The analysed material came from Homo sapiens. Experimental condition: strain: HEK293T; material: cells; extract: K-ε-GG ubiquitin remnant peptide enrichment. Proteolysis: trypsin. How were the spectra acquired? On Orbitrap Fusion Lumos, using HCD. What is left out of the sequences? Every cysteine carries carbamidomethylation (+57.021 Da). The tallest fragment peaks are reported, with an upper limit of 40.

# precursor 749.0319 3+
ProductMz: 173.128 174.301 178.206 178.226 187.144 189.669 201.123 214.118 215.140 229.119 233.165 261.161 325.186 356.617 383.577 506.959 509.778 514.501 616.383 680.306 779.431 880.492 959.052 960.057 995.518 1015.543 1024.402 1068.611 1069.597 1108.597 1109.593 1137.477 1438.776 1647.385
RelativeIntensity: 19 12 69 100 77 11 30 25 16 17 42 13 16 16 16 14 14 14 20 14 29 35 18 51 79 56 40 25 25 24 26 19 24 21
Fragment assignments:
995.52 y7
233.17 a2
1024.40 b9
880.49 y6
779.43 y5
1109.59 y8 13C
1108.60 y8
616.38 y4
1137.48 b10
261.16 b2
Interpretation: FIGDQSCTDILDTYNK[GG]IK (90%)
Mods: a diglycine remnant of ubiquitin on K16
Theoretical neutral mass: 2244.0732 Da
Matched intensity: 32%
Source protein: Bromodomain and WD repeat-containing protein 3 (BRWD3, Q6RI45)
Measured neutral mass: 2244.074 Da